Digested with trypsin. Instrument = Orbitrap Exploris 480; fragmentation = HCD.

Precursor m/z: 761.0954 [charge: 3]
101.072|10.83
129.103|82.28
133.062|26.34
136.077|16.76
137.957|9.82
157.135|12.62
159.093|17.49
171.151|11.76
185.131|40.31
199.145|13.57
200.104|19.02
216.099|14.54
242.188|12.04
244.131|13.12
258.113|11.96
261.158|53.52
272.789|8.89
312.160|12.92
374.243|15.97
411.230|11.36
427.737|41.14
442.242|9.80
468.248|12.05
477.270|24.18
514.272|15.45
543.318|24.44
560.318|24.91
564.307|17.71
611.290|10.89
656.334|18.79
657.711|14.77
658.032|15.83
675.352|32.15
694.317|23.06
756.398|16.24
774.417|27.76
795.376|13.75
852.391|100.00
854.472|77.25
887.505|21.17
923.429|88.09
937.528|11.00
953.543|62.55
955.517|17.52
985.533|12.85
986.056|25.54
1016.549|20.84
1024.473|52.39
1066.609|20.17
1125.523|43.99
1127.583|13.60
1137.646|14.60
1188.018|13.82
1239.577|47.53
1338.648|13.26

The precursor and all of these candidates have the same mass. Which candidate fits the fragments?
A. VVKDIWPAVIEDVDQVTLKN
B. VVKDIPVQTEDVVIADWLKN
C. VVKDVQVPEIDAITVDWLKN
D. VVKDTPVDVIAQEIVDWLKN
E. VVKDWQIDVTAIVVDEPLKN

D

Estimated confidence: 99%
Annotation:
y1: 133.062
y2: 261.158
y3: 374.243
y4: 560.318
y5: 675.352
y6: 774.417
y7: 887.505
y8: 1016.549
b2: 199.145
b5: 543.318
b8: 854.472
b8²⁺: 427.737
b9: 953.543
b9²⁺: 477.270
y2-NH3: 244.131
y9-NH3: 1127.583
a2: 171.151
internal IA-CO: 157.135
internal IA: 185.131
internal AQ: 200.104
internal LK: 242.188
internal QE: 258.113
internal PVD: 312.160
internal PVDV: 411.230
internal IVDW: 514.272
immonium Q: 101.072
immonium W: 159.093